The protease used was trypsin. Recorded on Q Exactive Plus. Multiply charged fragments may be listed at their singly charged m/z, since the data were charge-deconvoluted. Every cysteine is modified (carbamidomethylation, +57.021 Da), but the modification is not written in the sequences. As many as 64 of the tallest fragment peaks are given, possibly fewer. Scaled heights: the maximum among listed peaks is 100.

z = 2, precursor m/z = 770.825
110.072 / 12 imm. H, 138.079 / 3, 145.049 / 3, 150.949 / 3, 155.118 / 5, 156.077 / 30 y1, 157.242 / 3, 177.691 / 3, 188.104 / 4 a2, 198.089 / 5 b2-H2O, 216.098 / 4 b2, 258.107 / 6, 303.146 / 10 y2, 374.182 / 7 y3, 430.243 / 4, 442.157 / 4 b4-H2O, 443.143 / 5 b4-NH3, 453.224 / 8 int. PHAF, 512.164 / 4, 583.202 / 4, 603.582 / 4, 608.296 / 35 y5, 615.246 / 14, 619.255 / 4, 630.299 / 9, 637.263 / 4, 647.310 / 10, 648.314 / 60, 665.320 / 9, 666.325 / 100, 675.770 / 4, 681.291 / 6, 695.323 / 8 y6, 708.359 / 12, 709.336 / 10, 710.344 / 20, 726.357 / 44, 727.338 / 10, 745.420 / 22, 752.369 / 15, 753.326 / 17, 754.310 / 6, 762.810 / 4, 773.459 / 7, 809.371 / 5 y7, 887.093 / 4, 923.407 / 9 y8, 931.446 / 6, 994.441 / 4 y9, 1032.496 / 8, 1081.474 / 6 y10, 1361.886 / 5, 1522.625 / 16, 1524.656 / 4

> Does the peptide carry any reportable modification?
Modifications to report: none.

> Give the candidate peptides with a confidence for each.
{"QSEDSANNSPHAFH": "99%"}